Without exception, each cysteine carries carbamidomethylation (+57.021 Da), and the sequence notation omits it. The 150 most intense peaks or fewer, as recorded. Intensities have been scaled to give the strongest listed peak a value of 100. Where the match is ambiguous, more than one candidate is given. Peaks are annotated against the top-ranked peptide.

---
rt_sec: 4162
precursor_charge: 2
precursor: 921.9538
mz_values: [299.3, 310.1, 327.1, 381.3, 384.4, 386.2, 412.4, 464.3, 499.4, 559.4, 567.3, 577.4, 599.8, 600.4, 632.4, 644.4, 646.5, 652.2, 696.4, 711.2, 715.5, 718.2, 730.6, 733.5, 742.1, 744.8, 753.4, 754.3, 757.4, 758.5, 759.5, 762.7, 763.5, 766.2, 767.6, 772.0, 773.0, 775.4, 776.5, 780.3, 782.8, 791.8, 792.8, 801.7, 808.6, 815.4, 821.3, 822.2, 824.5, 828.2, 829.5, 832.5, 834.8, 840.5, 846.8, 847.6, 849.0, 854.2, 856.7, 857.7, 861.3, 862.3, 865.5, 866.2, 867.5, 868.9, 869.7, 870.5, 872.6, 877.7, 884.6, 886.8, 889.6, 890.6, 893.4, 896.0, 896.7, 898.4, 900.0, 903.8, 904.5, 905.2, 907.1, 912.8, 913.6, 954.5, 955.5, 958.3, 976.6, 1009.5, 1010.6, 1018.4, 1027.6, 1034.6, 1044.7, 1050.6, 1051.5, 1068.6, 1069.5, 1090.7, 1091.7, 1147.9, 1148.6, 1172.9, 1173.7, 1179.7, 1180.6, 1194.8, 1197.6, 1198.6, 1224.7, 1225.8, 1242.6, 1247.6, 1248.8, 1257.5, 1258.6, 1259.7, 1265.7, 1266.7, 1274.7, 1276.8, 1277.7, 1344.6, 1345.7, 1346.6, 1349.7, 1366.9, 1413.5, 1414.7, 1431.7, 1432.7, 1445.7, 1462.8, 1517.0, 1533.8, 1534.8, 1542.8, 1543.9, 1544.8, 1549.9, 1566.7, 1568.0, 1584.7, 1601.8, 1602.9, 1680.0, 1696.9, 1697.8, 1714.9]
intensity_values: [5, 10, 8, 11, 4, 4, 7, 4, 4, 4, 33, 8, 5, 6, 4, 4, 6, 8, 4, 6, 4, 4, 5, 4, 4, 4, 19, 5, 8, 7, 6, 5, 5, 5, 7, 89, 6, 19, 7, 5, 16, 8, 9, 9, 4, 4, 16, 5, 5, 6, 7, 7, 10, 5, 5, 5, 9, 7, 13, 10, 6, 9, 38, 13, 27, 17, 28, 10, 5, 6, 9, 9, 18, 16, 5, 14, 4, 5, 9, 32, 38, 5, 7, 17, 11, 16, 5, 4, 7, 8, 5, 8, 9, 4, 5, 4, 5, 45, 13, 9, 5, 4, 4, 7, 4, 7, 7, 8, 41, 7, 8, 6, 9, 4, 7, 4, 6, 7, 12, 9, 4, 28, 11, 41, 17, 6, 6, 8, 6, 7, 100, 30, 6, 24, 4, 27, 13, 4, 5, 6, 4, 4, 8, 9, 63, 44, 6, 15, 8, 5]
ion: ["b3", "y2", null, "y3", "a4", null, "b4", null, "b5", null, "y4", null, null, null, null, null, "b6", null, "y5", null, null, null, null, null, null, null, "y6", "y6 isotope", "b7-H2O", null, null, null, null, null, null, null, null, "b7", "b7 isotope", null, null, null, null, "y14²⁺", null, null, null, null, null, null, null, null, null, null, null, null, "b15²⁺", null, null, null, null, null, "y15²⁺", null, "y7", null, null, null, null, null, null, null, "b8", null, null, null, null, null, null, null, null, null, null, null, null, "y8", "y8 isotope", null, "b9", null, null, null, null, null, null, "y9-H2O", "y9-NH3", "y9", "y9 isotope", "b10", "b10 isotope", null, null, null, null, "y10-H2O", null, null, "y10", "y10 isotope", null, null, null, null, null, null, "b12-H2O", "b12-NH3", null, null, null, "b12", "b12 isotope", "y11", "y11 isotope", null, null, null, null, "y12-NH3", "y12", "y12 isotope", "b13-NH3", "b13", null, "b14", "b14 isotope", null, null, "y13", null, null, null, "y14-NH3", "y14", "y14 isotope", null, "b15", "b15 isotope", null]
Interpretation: LKGISFENSNGEWAYK
Certainty: 99%
Other candidates: none
Mods: none | Formula: C84H123N21O26 | Calculated mass: 1841.8948 Da | Precursor error: -1.0 ppm | Share of listed intensity explained: 51% | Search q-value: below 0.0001 | Taxon: Staphylococcus aureus

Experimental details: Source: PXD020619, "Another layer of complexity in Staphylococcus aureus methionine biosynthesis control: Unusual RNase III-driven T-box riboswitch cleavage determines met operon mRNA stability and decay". The analysed material came from Staphylococcus aureus subsp. aureus str. Newman. The study examines how a T-box riboswitch and RNase III/RNase J-mediated RNA decay control the methionine biosynthesis operon metICFE-mdh in Staphylococcus aureus. For proteomics, bacteria grown in chemically defined medium without methionine were given methionine and sampled over time, both for label-free protein quantification and for protein half-life determination by a SILAC-style heavy/light arginine and lysine medium switch. Digestion of the proteins employed trypsin. The data were collected using CID fragmentation. MS2 resolution: low (0.5 m/z tolerance).